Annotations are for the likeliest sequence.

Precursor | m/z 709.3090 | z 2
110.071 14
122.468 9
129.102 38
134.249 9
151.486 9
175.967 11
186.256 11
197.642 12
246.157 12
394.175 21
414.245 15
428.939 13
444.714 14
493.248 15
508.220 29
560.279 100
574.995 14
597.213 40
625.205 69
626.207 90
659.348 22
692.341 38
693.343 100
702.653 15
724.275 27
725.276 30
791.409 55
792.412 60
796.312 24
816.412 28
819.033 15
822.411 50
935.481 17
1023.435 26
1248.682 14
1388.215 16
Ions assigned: {"y5": 693.343, "y6 +V": 792.412, "b5": 626.207, "b6 +V": 725.276, "y1-18": 129.102}
Best match: MDSEYVLC[+57.0215]SWK
Confidence in the match: tentative

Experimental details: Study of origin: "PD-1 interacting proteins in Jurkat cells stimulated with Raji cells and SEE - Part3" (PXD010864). Taxonomy: Homo sapiens. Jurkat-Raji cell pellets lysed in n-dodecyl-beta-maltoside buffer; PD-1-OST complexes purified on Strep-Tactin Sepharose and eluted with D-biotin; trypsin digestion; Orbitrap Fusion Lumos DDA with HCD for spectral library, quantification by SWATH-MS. Conditions of this sample: strain: Jurkat T cells with Raji B cells; material: cell lysate; extract: Strep-Tactin affinity purification of PD-1 complexes. The digestion used trypsin. Instrument | Orbitrap Fusion Lumos. Processing: isotope clusters collapsed and converted to charge 1; other peaks left as measured.